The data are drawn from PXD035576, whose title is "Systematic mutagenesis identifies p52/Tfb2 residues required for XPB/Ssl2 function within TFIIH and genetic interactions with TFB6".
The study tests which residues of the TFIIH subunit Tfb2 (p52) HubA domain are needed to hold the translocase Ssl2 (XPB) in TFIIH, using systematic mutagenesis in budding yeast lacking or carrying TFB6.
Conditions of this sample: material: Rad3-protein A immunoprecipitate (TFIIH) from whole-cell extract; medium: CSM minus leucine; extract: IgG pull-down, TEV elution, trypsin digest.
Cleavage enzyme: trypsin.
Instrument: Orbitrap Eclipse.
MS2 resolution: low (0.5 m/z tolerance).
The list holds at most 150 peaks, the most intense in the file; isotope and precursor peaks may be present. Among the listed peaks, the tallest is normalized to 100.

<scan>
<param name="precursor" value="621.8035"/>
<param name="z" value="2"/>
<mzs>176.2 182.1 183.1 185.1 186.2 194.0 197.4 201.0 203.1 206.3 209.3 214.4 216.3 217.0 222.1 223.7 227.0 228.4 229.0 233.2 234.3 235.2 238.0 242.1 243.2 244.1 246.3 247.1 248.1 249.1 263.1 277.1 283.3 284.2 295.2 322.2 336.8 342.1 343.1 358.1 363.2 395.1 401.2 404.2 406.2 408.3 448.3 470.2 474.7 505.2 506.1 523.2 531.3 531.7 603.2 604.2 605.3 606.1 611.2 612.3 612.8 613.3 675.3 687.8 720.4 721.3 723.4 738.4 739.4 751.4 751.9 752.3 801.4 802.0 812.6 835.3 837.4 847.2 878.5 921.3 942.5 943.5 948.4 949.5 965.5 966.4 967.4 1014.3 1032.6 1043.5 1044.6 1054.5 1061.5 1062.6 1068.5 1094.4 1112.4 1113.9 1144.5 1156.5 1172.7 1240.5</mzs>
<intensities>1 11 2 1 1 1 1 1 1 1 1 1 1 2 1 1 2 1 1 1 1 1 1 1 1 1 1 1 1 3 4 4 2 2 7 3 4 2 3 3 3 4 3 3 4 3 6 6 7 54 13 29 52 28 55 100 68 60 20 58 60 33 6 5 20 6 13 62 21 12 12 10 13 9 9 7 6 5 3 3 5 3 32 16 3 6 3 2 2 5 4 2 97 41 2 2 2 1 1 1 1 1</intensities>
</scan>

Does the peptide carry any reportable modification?
None.

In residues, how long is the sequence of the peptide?
12 residues.

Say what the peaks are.
182.1 -> y1; 277.1 -> y2-18; 283.3 -> b3-18; 284.2 -> b3-17; 295.2 -> y2; 358.1 -> b4; 408.3 -> y3; 505.2 -> b5; 506.1 -> b5+i; 523.2 -> y4; 612.8 -> precursor-18^2; 720.4 -> b8; 721.3 -> b8+i; 738.4 -> y7; 739.4 -> y7+i; 835.3 -> b9; 942.5 -> y9; 943.5 -> y9+i; 948.4 -> b10; 949.5 -> b10+i; 1043.5 -> b11-18; 1061.5 -> b11; 1062.6 -> b11+i

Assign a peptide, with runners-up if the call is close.
1. ATQGFSGADLLY | 0.99

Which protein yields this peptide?
Cell division control protein 48 (CDC48, P25694), residues 688 to 699.

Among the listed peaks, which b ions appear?
b4, b5, b8, b9, b10 and b11.